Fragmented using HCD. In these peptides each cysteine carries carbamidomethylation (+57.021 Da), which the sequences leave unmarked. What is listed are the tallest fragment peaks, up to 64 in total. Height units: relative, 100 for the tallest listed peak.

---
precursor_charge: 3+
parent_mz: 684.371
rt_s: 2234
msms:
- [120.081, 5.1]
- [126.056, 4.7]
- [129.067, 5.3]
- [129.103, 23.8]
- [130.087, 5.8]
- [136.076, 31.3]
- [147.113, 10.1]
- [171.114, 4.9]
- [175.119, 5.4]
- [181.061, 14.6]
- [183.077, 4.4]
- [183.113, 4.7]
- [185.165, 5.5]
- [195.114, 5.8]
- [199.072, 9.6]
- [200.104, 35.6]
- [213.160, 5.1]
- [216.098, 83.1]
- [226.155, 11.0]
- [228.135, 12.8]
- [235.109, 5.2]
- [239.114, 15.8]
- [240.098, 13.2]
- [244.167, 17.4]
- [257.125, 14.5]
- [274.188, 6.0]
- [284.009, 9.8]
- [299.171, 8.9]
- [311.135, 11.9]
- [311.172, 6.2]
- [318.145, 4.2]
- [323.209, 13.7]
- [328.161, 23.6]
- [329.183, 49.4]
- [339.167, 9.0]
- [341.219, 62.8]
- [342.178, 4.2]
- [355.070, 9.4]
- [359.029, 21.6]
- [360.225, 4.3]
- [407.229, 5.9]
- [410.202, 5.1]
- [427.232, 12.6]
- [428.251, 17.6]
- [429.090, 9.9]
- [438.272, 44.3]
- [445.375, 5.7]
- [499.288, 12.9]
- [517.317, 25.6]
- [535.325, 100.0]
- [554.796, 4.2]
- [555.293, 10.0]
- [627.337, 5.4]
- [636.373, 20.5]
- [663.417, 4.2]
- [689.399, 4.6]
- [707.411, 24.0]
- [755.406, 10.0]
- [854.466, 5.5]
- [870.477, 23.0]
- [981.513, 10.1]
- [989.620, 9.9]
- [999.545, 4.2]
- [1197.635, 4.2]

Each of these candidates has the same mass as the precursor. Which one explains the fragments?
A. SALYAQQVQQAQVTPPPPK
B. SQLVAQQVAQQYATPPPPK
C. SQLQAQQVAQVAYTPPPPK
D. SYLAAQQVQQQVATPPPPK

Answer: B, SQLVAQQVAQQYATPPPPK. Matched b and y fragment ions: 7 for A, 15 for B, 10 for C and 8 for D.

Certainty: 0.99
Assigned peaks: {"y1-H2O+": 129.103, "y1-NH3+": 130.087, "Imm-Y": 136.076, "y1+": 147.113, "y3++": 171.114, "int(LV-CO)": 185.165, "int(PP)": 195.114, "b2-NH3+": 199.072, "int(AQ)": 200.104, "int(LV)": 213.160, "b2+": 216.098, "y2-H2O+": 226.155, "int(QV)": 228.135, "int(YA)": 235.109, "y2+": 244.167, "int(QQ)": 257.125, "int(VAQ)": 299.171, "b3-H2O+": 311.172, "y3-H2O+": 323.209, "int(AQQ)": 328.161, "b3+": 329.183, "y3+": 341.219, "y8-NH3++": 427.232, "b4+": 428.251, "y4+": 438.272, "b5+": 499.288, "y5+": 535.325, "y10-H2O++": 554.796, "y6+": 636.373, "y7-H2O+": 689.399, "y7+": 707.411, "b7+": 755.406, "y8+": 870.477, "y9-NH3+": 981.513, "y11+": 1197.635}